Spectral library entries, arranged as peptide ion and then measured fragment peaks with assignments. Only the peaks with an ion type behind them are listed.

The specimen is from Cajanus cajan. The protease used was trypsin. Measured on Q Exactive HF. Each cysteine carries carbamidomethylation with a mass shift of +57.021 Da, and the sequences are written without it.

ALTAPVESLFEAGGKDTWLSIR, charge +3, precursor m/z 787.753
157.133 = 71% [a2]
169.133 = 62% [PV-28 internal]
175.119 = 21% [y1]
185.129 = 56% [b2]
197.129 = 63% [PV internal]
268.165 = 100% [b3-18]
286.176 = 36% [b3]
326.171 = 46% [PVE internal]
339.203 = 29% [b4-18]
375.233 = 10% [y3]
413.202 = 38% [PVES internal]
488.320 = 10% [y4]
526.285 = 8% [PVESL internal]
740.381 = 32% [y13^2]
775.446 = 50% [y6]
840.439 = 12% [y15^2]
890.475 = 34% [y7]
904.961 = 40% [y16^2]
994.517 = 14% [y18-17^2]
1003.024 = 74% [y18^2]
1075.588 = 12% [y9]
1089.060 = 9% [y20^2]
1132.611 = 81% [y10]
1203.647 = 75% [y11]
1332.690 = 56% [y12]
1479.762 = 72% [y13]
1679.874 = 14% [y15]
How sure: confident, 99%

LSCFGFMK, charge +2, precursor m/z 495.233
130.086 = 35% [y1-17]
133.043 = 9% [immonium C(cam)]
147.113 = 44% [y1]
173.129 = 45% [a2]
201.123 = 21% [b2]
205.097 = 10% [FG internal]
248.070 = 9% [SC internal]
278.153 = 46% [y2]
280.111 = 27% [CF-28 internal]
308.106 = 20% [CF internal]
352.165 = 27% [FGF internal]
365.127 = 57% [CFG internal]
425.220 = 25% [y3]
452.159 = 18% [SCFG internal]
482.243 = 61% [y4]
629.313 = 62% [y5]
789.342 = 61% [y6]
858.359 = 7% [y7-18]
876.374 = 100% [y7]
How sure: confident, 99%

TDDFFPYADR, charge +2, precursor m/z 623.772
136.076 = 5% [immonium Y]
175.119 = 39% [y1]
189.087 = 10% [a2]
207.113 = 7% [YA-28 internal]
217.082 = 22% [b2]
233.128 = 9% [PY-28 internal]
235.108 = 19% [YA internal]
261.123 = 8% [PY internal]
263.103 = 5% [DF internal]
314.098 = 4% [b3-18]
332.108 = 46% [b3]
332.160 = 5% [PYA internal]
378.129 = 4% [DDF internal]
447.188 = 5% [PYAD internal]
524.246 = 8% [y4]
604.271 = 9% [y5-17]
621.299 = 100% [y5]
751.343 = 4% [y6-17]
768.367 = 34% [y6]
915.435 = 17% [y7]
1030.461 = 16% [y8]
How sure: confident, 99%